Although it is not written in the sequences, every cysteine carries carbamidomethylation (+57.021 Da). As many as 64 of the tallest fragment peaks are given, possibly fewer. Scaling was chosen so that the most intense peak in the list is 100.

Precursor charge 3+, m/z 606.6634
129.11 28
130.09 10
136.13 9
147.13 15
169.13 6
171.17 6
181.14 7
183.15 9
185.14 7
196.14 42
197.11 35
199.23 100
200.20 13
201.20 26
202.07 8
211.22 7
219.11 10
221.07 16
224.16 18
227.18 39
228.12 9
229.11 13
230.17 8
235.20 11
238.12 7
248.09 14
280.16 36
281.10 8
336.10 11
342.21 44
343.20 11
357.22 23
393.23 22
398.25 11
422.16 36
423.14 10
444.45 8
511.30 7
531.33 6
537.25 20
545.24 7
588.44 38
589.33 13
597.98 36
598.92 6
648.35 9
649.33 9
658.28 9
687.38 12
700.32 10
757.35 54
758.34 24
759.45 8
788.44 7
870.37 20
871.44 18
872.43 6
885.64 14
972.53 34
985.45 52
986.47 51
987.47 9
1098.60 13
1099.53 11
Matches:
1. AAHLPSAIDGPTVGSSPLK [high, 99%]
Modified residues: none
Calculated mass: 1816.9683 Da
Mass error: +0.0 ppm
Matched intensity: 19%
Bond coverage: 11 of 18
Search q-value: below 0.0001
Protein's organism: Mycolicibacterium smegmatis
Residues the ladder does not order: A1-H3, P5-A7, I8-G10, P17-L18
Peak labels: y1 +K 147.13, y3 +PL 357.22, y4 +S 444.45, y5 +S 531.33, y6 +G 588.44, y7 +V 687.38, y8 +T 788.44, y9 +P 885.64, b3 +AAH 280.16, b4 +L 393.23, b7 +PSA 648.35, y1-H2O 129.11, y6 13C 589.33

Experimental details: The sample is from Mycolicibacterium smegmatis. Digestion was done with trypsin. Source instrument: Orbitrap Fusion. Low-resolution MS/MS; allow 0.5 m/z on fragment masses.